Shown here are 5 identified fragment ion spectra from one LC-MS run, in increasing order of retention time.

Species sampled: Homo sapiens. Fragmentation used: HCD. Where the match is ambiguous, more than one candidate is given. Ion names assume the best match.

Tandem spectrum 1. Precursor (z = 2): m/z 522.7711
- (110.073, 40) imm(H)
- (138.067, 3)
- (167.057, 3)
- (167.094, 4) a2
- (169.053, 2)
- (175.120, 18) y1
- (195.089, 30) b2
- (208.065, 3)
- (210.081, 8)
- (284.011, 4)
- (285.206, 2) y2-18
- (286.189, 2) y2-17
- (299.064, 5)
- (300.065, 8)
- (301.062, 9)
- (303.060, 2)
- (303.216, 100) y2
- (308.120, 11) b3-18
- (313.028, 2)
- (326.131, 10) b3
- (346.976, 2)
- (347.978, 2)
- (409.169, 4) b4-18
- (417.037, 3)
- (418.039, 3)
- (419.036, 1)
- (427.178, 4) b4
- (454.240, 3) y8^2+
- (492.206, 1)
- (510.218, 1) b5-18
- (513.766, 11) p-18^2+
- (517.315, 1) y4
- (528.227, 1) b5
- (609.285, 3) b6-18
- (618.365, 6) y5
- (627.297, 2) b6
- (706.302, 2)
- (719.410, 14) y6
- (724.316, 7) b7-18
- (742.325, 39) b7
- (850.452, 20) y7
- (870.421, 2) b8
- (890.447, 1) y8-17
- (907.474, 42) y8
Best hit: HGMTTVDKR
Certainty: confident, 99%
Molecular formula: C42H73N15O14S | Mass error: +9.0 ppm

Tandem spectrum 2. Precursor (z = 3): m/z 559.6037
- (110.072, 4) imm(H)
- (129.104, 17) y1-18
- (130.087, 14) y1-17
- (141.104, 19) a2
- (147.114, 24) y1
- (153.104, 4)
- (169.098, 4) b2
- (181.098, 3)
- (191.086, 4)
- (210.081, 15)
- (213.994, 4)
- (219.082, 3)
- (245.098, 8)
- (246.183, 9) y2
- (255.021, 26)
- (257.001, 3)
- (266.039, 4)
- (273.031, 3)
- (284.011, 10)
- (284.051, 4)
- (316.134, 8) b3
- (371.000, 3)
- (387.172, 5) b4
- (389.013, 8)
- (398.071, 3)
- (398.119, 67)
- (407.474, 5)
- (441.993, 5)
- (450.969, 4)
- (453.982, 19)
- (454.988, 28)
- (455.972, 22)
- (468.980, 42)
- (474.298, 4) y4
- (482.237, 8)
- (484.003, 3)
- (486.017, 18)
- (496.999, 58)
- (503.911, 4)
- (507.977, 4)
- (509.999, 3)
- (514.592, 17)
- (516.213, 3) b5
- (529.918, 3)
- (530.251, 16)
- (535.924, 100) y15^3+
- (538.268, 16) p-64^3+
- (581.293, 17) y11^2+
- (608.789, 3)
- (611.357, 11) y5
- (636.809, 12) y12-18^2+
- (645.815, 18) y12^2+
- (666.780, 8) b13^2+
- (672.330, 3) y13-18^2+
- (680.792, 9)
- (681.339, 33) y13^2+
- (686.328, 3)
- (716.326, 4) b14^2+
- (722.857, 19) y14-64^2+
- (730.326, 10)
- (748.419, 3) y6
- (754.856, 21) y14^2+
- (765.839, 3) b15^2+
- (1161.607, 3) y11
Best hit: APM[Oxidation]AEGGGQNHHEVVK
Certainty: confident, 99%
Molecular formula: C69H109N23O24S | Mass error: +9.3 ppm

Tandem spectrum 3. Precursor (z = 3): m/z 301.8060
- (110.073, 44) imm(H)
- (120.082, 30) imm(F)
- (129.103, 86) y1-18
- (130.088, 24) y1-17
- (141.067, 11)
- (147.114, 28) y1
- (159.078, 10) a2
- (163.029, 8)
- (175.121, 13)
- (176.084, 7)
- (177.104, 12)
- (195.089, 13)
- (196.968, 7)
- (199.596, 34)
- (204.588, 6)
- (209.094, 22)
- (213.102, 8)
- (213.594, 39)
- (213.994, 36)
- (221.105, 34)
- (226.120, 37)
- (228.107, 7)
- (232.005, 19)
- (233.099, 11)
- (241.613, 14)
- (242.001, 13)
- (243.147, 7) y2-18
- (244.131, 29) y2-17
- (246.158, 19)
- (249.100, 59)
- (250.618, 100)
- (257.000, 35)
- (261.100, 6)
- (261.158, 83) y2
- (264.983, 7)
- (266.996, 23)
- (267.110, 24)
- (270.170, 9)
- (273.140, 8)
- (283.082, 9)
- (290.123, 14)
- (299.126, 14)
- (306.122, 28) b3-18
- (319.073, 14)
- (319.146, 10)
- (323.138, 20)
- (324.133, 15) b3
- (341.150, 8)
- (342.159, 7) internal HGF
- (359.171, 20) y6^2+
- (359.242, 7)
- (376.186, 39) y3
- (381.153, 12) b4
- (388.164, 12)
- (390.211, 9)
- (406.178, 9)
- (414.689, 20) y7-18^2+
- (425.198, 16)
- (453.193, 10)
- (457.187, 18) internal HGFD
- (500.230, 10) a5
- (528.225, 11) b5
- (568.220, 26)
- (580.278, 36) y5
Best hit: GEHGFDNK
Certainty: confident, 99%
Molecular formula: C38H54N12O14 | Mass error: +8.8 ppm

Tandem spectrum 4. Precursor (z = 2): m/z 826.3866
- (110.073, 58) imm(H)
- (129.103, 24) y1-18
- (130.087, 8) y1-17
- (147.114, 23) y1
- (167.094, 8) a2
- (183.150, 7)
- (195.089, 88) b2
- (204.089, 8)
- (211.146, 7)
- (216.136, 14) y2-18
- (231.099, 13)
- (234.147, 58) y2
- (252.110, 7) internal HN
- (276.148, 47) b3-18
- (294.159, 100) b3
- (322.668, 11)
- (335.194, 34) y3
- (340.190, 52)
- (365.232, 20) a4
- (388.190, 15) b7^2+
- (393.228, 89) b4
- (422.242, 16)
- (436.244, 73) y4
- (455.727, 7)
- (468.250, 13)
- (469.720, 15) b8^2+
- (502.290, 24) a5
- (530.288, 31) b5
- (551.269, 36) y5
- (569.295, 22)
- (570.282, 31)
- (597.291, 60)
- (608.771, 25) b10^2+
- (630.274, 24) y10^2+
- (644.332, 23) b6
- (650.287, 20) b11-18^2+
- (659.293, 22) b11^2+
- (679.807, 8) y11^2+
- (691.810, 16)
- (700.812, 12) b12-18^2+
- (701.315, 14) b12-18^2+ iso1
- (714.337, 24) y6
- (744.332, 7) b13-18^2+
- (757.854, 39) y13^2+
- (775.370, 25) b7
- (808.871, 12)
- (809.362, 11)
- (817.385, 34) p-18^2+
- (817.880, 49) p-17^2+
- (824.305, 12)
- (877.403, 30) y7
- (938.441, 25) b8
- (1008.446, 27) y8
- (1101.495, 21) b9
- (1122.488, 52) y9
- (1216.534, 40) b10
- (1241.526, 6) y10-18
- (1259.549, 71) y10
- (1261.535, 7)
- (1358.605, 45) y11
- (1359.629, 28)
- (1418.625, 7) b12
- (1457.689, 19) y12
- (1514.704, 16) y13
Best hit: HGVVHNMYYN[Deamidated]TTSK
Certainty: confident, 99%
Molecular formula: C72H106N20O23S | Mass error: +7.6 ppm

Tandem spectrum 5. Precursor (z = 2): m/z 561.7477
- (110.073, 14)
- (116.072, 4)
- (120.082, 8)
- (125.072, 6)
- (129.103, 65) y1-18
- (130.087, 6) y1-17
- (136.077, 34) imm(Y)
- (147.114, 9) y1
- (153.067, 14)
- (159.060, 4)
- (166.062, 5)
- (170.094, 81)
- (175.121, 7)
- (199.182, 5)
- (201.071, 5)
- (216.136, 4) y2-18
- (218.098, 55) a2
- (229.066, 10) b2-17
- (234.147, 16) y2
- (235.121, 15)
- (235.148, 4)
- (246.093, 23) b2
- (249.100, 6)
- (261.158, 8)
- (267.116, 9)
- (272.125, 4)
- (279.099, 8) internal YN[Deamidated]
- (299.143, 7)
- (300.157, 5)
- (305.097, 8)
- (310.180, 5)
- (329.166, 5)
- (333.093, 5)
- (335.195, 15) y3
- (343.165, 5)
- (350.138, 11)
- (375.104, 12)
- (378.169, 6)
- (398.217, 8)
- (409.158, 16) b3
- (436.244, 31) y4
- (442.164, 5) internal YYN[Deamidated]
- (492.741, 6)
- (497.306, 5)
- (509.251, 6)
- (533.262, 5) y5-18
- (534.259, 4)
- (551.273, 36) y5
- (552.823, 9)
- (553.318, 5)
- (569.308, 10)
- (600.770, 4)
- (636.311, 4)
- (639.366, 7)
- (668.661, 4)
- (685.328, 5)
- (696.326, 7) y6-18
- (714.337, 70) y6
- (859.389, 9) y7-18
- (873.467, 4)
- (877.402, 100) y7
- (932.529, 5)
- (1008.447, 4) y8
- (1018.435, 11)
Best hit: NMYYN[Deamidated]TTSK
Certainty: confident, 99%
Molecular formula: C48H71N11O18S | Mass error: +9.7 ppm